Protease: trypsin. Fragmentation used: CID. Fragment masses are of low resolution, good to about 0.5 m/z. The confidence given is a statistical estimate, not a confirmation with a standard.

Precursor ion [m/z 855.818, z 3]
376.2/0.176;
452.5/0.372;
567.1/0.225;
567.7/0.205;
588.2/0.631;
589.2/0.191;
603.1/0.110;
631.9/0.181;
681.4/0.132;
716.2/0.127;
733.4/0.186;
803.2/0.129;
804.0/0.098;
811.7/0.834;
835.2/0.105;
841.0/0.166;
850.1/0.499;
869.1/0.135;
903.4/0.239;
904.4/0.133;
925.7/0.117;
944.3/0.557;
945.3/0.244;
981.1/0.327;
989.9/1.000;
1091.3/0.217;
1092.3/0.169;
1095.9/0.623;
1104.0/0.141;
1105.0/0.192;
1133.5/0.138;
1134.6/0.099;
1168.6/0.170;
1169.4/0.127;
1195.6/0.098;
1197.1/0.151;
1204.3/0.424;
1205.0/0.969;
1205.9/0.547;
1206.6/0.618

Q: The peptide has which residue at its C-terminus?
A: Lysine (K)

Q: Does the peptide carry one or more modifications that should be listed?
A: Yes; a TMT 6/10/11-plex tag on the N-terminus, a TMT 6/10/11-plex tag on K15 and a TMT 6/10/11-plex tag on K16.

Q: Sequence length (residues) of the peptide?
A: It has 16 residues.

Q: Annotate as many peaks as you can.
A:
* 376.2 = y1+
* 733.4 = y2+
* 903.4 = y4+
* 452.5 = y4++
* 1133.5 = y6+
* 567.1 = y6++
* 631.9 = y7++
* 681.4 = y8++
* 811.7 = y10++
* 869.1 = y11++
* 925.7 = y12++
* 989.9 = y13++
* 1104.0 = y15++
* 588.2 = b3+
* 716.2 = b4+
* 944.3 = b6+
* 1091.3 = b7+
* 1204.3 = b8+
* 603.1 = b8++
* 1095.9 = b15++
* 850.1 = precursor-H2O+++
* 589.2 = b3+ 13C
* 904.4 = y4+ 13C
* 945.3 = b6+ 13C
* 1092.3 = b7+ 13C
* 1134.6 = y6+ 13C

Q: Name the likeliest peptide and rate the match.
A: {"[TMT6plex]-ENDQLDFIVETEGLK[TMT6plex]K[TMT6plex]": 0.99}

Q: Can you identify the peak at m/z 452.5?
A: At m/z 452.5 the ion is y4++, which denotes the last 4 residues (GLKK), charge 2+.

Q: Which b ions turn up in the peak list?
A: b3, b4, b6, b7, b8 and b15.